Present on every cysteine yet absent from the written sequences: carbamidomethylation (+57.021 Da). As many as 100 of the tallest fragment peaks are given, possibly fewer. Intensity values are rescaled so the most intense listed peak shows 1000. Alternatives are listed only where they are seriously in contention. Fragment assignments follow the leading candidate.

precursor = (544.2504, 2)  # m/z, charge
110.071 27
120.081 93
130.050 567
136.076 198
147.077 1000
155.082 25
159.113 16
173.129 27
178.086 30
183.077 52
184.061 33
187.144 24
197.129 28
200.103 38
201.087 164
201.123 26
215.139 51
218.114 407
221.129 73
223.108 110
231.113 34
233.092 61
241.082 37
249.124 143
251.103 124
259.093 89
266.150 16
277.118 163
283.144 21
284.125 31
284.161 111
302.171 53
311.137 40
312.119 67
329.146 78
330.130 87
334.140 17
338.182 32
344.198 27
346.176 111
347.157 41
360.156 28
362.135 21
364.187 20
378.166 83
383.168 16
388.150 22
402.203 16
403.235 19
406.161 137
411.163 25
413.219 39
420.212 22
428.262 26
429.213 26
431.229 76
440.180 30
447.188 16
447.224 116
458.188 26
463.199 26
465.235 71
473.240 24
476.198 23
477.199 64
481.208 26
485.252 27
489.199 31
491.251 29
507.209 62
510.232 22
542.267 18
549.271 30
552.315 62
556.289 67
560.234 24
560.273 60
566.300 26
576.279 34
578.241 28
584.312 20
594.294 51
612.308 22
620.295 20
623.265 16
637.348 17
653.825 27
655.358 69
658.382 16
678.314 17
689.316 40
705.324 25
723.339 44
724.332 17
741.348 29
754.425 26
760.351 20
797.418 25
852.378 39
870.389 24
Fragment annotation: {"y1 +Q": 147.077, "y2 +A": 218.114, "y3 +E": 347.157, "y4 +E": 476.198, "y5 +F": 623.265, "b2 +YS": 251.103, "b3 +L": 364.187, "b4 +T": 465.235, "b5 +F": 612.308, "b6 +E": 741.348, "b7 +E": 870.389, "y1-NH3": 130.050, "y2-H2O": 200.103, "y2-NH3": 201.087, "y3-H2O": 329.146, "y3-NH3": 330.130, "y4-H2O": 458.188, "b2-H2O": 233.092, "b3-H2O": 346.176, "b4-H2O": 447.224, "b5-H2O": 594.294, "b6-H2O": 723.339, "b7-H2O": 852.378, "a2": 223.108, "a5": 584.312, "int(SL-CO)": 173.129, "int(LT-CO)": 187.144, "int(LT-H2O)": 197.129, "int(SL)": 201.123, "int(LT)": 215.139, "int(TF-CO)": 221.129, "int(TF-H2O)": 231.113, "int(EE-H2O)": 241.082, "int(TF)": 249.124, "int(EE)": 259.093, "int(FE)": 277.118, "int(SLT-H2O)": 284.161, "int(SLT)": 302.171, "int(TFE-H2O)": 360.156, "int(TFE)": 378.166, "int(FEE-H2O)": 388.150, "int(FEE)": 406.161, "int(FEEA)": 477.199, "int(LTFE)": 491.251, "int(TFEE)": 507.209, "imm(F)": 120.081, "imm(Y)": 136.076}
Best match: YSLTFEEAQ - firm
Modified residues: none | Formula: C49H70N10O18 | Error: -0.7 ppm | Matched intensity: 75% | Backbone bonds with an ion: 7 of 8 | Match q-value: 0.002 | Taxon: Homo sapiens | Neutral mass: 1086.486 Da | Peptide ends: one end was not made by the enzyme | Residues whose order the peaks leave open: Y1-S2

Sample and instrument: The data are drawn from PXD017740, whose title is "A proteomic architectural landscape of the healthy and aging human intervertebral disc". Origin (species): Homo sapiens. The sample: material: intervertebral disc; extract: 4M guanidine hydrochloride extract, tryptic peptides; fraction: high pH reversed-phase fraction 2. Proteolysis: trypsin. Setup: Orbitrap Fusion Lumos, HCD.